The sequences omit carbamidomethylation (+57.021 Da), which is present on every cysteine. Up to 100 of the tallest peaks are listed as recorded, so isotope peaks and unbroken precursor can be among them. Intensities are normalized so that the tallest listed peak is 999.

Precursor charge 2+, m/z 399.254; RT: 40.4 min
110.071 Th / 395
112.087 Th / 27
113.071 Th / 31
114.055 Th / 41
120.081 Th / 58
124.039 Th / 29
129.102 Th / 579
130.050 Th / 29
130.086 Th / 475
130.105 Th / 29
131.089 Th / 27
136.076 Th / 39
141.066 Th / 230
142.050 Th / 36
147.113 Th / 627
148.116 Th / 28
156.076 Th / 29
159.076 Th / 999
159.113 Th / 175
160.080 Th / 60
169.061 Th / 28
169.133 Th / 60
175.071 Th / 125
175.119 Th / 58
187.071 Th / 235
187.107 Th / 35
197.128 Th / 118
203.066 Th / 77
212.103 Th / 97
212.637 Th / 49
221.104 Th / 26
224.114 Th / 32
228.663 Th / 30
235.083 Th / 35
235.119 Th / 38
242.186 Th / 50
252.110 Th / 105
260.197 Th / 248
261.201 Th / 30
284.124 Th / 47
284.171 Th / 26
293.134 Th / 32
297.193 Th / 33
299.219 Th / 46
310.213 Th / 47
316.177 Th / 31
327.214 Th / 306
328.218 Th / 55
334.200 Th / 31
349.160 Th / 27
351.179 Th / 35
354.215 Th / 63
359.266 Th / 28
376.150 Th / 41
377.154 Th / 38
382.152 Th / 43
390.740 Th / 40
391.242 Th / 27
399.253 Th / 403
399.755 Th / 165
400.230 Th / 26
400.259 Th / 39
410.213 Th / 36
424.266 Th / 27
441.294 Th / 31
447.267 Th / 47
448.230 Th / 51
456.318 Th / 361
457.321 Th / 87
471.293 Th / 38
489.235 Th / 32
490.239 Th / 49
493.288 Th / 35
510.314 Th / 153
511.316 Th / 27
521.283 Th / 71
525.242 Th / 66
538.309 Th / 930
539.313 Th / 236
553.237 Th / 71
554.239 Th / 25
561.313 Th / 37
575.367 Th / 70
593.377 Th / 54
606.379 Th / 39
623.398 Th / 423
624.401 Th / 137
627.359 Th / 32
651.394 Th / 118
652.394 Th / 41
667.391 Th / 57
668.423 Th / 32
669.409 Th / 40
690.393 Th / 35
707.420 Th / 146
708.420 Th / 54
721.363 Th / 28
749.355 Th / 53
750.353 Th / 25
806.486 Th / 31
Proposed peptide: RGLPNIK
How sure: 85%
Runners-up: something else 15%
Modified residues: none | Chemical formula: C35H64N12O9 | Theoretical neutral mass: 796.4919 Da | Matched intensity: 50% | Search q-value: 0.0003 | Residues whose order the peaks leave open: R1-L3
Peak assignments: 112.087 is Imm-R-17 | 129.102 is y1-18 | 130.086 is y1-17 | 130.105 is y1-18 M+1 | 131.089 is y1-17 M+1 | 147.113 is y1 | 148.116 is y1 M+1 | 212.637 is b4^2+ | 242.186 is y2-18 | 260.197 is y2 | 261.201 is y2 M+1 | 299.219 is a3 | 327.214 is b3 | 328.218 is b3 M+1 | 390.740 is prec-17^2+ | 391.242 is prec-17^2+ M+1 | 399.253 is prec^2+ | 399.755 is prec^2+ M+1 | 400.259 is prec^2+ M+2 | 424.266 is b4 | 471.293 is y4 | 510.314 is a5 | 511.316 is a5 M+1 | 521.283 is b5-17 | 538.309 is b5 | 539.313 is b5 M+1 | 623.398 is a6 | 624.401 is a6 M+1 | 651.394 is b6 | 652.394 is b6 M+1
Apparently also in the isolation window: DADSVNHPVLK (3+), giving 187.071 is b2 | 359.266 is y3 | 456.318 is y4 | 593.377 is y5 | 707.420 is y6 | 806.486 is y7

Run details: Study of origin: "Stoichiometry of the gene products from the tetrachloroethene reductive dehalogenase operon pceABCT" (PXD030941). The sample was sourced from Dehalobacter restrictus. Digest: trypsin. Spectra from Orbitrap Exploris 480, fragmentation method HCD.